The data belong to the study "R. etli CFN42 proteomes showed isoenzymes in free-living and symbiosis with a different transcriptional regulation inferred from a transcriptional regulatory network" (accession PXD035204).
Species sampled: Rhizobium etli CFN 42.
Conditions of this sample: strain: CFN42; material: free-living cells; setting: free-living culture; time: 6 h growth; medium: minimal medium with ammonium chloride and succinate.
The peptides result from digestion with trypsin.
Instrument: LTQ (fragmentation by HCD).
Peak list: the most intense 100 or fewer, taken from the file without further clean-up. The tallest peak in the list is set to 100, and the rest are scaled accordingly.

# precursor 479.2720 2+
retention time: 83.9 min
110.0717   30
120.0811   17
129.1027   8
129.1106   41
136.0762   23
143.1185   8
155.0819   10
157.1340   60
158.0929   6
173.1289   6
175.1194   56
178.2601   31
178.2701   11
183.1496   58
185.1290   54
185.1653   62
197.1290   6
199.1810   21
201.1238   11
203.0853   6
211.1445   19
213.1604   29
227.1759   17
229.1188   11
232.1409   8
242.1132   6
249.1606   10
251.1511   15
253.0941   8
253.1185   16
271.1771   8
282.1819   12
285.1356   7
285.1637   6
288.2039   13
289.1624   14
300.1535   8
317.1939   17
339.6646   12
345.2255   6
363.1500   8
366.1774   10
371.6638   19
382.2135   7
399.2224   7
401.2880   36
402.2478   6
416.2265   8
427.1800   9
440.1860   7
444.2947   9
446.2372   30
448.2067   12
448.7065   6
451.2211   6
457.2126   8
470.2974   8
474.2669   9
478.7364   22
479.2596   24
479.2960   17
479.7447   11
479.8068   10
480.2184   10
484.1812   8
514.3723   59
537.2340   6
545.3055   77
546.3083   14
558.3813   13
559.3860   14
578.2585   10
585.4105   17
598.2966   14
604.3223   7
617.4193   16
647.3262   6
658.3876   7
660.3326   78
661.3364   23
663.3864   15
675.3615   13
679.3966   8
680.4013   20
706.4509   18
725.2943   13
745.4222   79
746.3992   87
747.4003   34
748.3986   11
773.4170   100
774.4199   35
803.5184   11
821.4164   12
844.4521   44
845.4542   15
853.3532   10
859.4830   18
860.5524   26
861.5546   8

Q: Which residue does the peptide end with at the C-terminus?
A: R, that is, arginine.

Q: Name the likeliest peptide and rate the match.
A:
1) LALDVEAAR | 0.99

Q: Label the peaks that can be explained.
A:
175.1194	y(1)
317.1939	y(3)
446.2372	y(4)
545.3055	y(5)
660.3326	y(6)
773.4170	y(7)
844.4521	y(8)
185.1290	b(2)
158.0929	y(1)-17
157.1340	a(2)
300.1535	int ALD
399.2224	int ALDV
546.3083	y(5) isotope
661.3364	y(6) isotope
774.4199	y(7) isotope
845.4542	y(8) isotope